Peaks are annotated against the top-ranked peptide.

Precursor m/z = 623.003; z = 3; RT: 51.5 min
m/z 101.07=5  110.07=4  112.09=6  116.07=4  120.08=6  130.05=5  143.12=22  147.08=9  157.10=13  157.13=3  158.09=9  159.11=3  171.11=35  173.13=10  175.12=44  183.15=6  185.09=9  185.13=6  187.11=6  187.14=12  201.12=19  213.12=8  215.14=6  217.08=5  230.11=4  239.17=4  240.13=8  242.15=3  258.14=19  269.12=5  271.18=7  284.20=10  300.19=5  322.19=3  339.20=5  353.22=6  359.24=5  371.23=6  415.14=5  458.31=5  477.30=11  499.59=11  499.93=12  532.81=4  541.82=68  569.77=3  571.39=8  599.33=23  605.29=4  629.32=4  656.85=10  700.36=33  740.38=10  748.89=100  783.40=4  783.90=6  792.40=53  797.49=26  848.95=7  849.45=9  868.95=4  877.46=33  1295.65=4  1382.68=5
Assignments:
y(1)	175.12
y(3)	359.24
y(4)	458.31
y(5)	571.39
y(7)	797.49
y(8)(2+)	477.30
y(9)(2+)	541.82
y(10)(2+)	599.33
y(11)(2+)	656.85
y(12)(2+)	700.36
y(13)(2+)	748.89
y(14)(2+)	792.40
y(15)(2+)	848.95
y(16)(2+)	877.46
b(2)	171.11
b(3)	284.20
b(4)	371.23
y(1)-NH3	158.09
y(2)-NH3	271.18
y(9)-H2O(2+)	532.81
y(11)-NH3	1295.65
y(12)-NH3	1382.68
y(13)-NH3(2+)	740.38
y(14)-H2O(2+)	783.40
y(14)-NH3(2+)	783.90
y(16)-NH3(2+)	868.95
b(4)-H2O	353.22
a(2)	143.12
internal-SP-CO	157.10
internal-AL-CO	157.13
internal-LS-CO	173.13
internal-SP	185.09
internal-AL	185.13
internal-LS	201.12
internal-GLS-H2O	240.13
internal-GLS	258.14
internal-PSDD	415.14
imm R-NH3	112.09
y(15)(2+)+i	849.45
Peptide call: LGLSPSDDERPELVALR (confidence 0.99)
Elemental formula: C80H135N23O28; Calculated mass: 1865.9847 Da; Intensity explained: 82%; Backbone bonds with an ion: 14 of 16; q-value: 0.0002; Source protein: DUF2854 domain-containing protein (Synpcc7942_1497, Q31N42); Residues: 105-121; Taxon: Synechococcus elongatus; Observed mass: 1865.987 Da; Order taken from the database: P11-E12, A15-L16

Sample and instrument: Biological source: Synechococcus elongatus PCC 7942 = FACHB-805. Recorded for this sample: strain: PCC 7942; material: isolated thylakoid membranes; genotype: wild type; medium: BG11; treatment: growth light (40 µmol photons m-2 s-1); time: 14 days. Digestion: trypsin. Instrument = Q Exactive.